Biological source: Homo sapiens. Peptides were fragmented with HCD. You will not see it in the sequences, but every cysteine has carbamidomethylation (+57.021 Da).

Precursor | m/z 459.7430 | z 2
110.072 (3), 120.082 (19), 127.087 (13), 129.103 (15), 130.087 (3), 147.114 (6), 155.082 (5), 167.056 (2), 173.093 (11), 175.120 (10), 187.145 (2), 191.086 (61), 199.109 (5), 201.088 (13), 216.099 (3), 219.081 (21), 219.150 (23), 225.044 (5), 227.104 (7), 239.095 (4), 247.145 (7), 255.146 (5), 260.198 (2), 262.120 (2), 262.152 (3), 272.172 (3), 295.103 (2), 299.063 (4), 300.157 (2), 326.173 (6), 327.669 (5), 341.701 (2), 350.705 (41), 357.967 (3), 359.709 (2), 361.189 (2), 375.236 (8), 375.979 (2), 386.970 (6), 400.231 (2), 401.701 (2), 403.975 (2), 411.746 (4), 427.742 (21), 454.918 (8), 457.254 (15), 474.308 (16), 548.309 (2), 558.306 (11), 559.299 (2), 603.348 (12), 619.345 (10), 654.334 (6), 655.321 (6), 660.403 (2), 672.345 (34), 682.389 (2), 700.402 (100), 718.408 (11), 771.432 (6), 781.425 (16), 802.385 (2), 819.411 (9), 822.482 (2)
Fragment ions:
175.120  y1 +R
262.152  y2 +S
375.236  y3 +I
474.308  y4 +V
603.348  y5 +E
700.402  y6 +P
350.705  y6^2+
219.081  b2 +M(ox)A
682.389  y6-H2O
341.701  y6-H2O^2+
155.082  b2-CH4SO
191.086  a2
427.742  precursor-CH4SO^2+
199.109  int(PE-CO)
227.104  int(PE)
326.173  int(PEV)
Proposed peptides:
1. M(ox)APEVISR: 99%
PTMs: oxidation on M1
Mass error: +8.0 ppm
Matched intensity: 50%
Bonds covered: 6 of 7
Precursor neutral mass: 917.471 Da
Order not shown by the fragments: M1-A2